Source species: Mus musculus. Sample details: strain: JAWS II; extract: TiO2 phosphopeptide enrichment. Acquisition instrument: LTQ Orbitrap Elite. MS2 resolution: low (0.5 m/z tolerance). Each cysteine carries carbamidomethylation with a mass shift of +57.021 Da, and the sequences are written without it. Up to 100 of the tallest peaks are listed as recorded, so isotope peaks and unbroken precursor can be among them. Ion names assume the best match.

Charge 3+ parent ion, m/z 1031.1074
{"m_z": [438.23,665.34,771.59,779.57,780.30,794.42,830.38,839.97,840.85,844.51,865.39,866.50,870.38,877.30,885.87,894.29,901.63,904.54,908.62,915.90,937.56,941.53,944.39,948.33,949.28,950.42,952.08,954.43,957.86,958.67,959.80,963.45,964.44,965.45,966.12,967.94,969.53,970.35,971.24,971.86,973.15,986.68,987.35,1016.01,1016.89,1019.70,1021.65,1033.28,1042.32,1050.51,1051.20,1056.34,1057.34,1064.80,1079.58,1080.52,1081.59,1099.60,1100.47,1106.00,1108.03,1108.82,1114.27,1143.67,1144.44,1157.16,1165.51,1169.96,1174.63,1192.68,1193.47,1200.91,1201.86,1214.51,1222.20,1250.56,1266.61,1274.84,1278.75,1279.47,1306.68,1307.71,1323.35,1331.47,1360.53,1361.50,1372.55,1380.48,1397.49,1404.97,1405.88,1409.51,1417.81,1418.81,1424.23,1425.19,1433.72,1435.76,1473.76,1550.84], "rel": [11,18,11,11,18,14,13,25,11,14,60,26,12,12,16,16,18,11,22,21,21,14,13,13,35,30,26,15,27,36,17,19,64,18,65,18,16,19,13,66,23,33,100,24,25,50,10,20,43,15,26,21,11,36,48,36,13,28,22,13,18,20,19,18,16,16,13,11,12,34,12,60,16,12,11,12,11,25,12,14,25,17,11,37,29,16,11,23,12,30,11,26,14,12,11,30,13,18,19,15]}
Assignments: 438.23: y3 | 665.34: y5 | 794.42: y6 | 865.39: y7 | 964.44: y8 | 1079.58: y9 | 1306.68: y11 | 1435.76: y12 | 1550.84: y13 | 839.97: y14++ | 908.62: y15++ | 1099.60: y18++ | 1157.16: y19++ | 1323.35: y22++ | 894.29: b8 | 771.59: b13++ | 1114.27: b19++ | 1174.63: y10-H2O | 877.30: b8-NH3 | 844.51: b15-H3PO4++ | 901.63: b16-H3PO4++ | 957.86: b17-H3PO4++ | 1222.20: b22-H3PO4++ | 1278.75: b23-H3PO4++ | 1424.23: b25-H3PO4++ | 1050.51: y18-H3PO4++ or b10-H3PO4 | 1064.80: b18++ or b19-H3PO4++ | 1192.68: y10 or y20++ | 866.50: y7 isotope | 965.45: y8 isotope | 1080.52: y9 isotope | 1307.71: y11 isotope
Candidate sequences:
1. GQM(+15.99)NFNADS(+79.97)SQHKDENIDVAENLYQK [75%]
2. GQM(+15.99)NFNADSS(+79.97)QHKDENIDVAENLYQK [20%]
From protein: Glycoprotein-N-acetylgalactosamine 3-beta-galactosyltransferase 1 (C1galt1, Q9JJ06)
Position in protein: 61-86